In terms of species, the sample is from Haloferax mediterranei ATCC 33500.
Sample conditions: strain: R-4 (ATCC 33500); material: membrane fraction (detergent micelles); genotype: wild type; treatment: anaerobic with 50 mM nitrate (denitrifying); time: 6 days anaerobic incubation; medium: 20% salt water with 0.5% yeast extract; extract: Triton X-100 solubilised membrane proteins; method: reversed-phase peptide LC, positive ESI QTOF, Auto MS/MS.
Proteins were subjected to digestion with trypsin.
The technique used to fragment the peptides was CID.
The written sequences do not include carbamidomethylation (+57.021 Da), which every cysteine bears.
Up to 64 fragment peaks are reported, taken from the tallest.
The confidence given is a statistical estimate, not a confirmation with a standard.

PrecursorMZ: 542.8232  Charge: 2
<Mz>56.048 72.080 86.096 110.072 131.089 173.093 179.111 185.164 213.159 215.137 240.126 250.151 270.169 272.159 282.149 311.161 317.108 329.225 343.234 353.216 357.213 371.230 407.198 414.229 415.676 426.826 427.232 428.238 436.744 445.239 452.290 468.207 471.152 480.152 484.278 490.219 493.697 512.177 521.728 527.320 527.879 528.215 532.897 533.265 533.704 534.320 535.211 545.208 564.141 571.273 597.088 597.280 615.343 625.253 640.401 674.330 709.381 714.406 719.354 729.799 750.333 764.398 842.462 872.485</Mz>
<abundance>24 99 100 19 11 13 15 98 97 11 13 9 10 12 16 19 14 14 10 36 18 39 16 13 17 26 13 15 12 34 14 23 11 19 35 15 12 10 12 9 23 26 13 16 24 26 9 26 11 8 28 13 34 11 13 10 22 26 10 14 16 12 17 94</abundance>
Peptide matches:
#1 VIGTVGLPGSGK: fairly confident, 90%
Modifications: none; Theoretical neutral mass: 1083.6288 Da; Precursor mass error: +2.8 ppm; Explained intensity: 51%; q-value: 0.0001; Precursor neutral mass: 1083.632 Da; Residues the ladder does not order: V1-I2, G3-T4, P8-K12
Ions assigned: y_5 445.239, y_7 615.343, y_8 714.406, y_10 872.485, y_10++ 436.744, b_2 213.159, b_4 371.230, b_6 527.320, b_7 640.401, y_5-H2O 427.232, y_11-H2O++ 484.278, b_4-H2O 353.216, b_5-H2O 452.290, a_2 185.164, a_4 343.234, int IGT 272.159, immonium V 72.080, immonium L/I 86.096